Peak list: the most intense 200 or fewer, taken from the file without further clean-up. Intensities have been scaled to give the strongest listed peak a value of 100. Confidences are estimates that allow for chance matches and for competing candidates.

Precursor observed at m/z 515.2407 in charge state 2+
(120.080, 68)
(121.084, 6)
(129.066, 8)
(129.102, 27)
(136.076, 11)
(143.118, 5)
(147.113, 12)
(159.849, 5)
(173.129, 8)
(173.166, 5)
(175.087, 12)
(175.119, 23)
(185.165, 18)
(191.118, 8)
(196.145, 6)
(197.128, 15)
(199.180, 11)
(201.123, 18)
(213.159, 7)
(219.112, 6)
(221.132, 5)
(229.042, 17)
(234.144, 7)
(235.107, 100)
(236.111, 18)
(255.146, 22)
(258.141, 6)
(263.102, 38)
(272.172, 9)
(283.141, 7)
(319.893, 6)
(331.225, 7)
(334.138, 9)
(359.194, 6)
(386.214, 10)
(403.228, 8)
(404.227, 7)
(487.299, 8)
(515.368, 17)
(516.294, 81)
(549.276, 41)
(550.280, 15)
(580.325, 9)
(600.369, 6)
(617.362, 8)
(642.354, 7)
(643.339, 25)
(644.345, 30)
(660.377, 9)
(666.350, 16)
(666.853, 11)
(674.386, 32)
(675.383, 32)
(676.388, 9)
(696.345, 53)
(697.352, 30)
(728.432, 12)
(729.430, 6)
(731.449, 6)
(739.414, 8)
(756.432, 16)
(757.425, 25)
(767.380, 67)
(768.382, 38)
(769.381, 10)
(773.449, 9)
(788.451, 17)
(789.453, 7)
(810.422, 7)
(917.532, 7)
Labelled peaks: y_1+ 175.119, y_2+ 272.172, y_3+ 386.214, y_4+ 549.276, y_5+ 696.345, y_6+ 767.380, b_2+ 263.102, b_3+ 334.138, y_2-NH3+ 255.146, a_2+ 235.107, internal-FA-CO 191.118, internal-FA 219.112, immonium F 120.080, immonium Y 136.076, immonium F isotope 121.084, a_2+ isotope 236.111, y_4+ isotope 550.280, y_5+ isotope 697.352, y_6+ isotope 768.382, y_6+ 2nd isotope 769.381
Proposed peptide: DFAFYNPR (confidence 0.99)
Calculated monoisotopic mass: 1028.4716 Da
Error: -4.6 ppm
Source protein: Rho GTPase-activating protein 32 (ARHGAP32, A7KAX9)
Location: 1688-1695
Organism: Homo sapiens
Measured neutral mass: 1028.467 Da

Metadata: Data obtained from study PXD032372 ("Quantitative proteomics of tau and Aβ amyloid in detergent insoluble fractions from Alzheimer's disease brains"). The sample was obtained from Homo sapiens. Conditions of this sample: material: frontal cortex; clinical group: Alzheimer's disease. Protease for the digest: trypsin. The instrument in this experiment was Orbitrap Eclipse; ions were fragmented by HCD.